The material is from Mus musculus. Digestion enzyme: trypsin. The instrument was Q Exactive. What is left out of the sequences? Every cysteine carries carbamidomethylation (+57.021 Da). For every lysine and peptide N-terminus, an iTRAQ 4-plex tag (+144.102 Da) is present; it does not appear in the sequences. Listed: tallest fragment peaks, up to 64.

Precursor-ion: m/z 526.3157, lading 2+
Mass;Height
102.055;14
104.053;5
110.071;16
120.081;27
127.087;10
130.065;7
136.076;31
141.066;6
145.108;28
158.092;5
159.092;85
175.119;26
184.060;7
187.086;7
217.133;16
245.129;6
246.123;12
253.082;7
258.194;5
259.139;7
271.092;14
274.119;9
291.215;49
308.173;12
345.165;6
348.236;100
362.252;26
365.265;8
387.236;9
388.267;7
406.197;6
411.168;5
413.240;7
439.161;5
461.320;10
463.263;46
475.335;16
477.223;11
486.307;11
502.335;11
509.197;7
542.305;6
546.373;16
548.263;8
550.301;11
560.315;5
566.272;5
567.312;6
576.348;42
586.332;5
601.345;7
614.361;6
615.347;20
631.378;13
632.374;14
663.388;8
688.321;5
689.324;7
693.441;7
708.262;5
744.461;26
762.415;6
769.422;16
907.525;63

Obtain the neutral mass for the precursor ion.
Multiplying (m/z − 1.00728) by 2 gives a neutral mass of 1050.617 Da.

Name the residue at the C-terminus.
That is arginine (R).

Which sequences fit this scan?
{"YIELLTR": 0.95}

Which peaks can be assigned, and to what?
175.119: y1
502.335: y4
631.378: y5
744.461: y6
308.173: b1
550.301: b3
663.388: b4
158.092: y1-NH3
259.139: y2-NH3
102.055: immonium E
136.076: immonium Y
145.108: whole tag